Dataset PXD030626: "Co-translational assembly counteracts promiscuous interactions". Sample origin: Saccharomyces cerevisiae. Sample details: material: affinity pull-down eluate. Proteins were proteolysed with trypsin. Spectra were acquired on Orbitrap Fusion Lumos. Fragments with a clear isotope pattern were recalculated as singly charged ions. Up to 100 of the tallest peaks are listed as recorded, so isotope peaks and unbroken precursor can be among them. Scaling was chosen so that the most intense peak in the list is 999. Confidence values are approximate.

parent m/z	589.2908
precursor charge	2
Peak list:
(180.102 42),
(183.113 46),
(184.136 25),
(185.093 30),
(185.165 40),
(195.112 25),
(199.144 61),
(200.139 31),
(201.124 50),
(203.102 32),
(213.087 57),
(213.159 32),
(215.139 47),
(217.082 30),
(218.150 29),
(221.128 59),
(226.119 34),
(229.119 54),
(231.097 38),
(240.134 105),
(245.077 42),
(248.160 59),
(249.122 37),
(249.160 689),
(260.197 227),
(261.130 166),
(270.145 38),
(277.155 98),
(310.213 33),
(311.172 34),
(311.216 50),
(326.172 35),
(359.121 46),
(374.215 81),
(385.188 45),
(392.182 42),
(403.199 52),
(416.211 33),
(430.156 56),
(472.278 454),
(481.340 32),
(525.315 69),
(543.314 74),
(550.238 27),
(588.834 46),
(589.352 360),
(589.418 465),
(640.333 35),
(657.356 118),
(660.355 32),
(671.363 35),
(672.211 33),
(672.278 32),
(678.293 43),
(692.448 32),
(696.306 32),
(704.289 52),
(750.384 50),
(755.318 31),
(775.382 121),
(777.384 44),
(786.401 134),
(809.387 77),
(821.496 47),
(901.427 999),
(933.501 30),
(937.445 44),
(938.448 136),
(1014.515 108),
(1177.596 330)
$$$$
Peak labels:
185.093  internal PD-CO
201.124  internal ID-CO
213.087  internal PD
217.082  internal DE-CO
229.119  internal ID
245.077  internal DE
249.160  a2
260.197  y2
277.155  b2
326.172  internal PDL
359.121  internal DEN
385.188  y7-NH3^2
392.182  b3
430.156  internal DENA
472.278  y4
543.314  y5
640.333  y6-NH3
657.356  y6
786.401  y7
901.427  y8
1014.515  y9
Candidate peptides:
* YIDENAPDLK - very strong, 99%
Modified residues: none
Chemical formula: C52H80N12O19
Theoretical neutral mass: 1176.5663 Da
Mass error: +0.7 ppm
Backbone bonds with an ion: 7 of 9
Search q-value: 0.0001
Species: Saccharomyces cerevisiae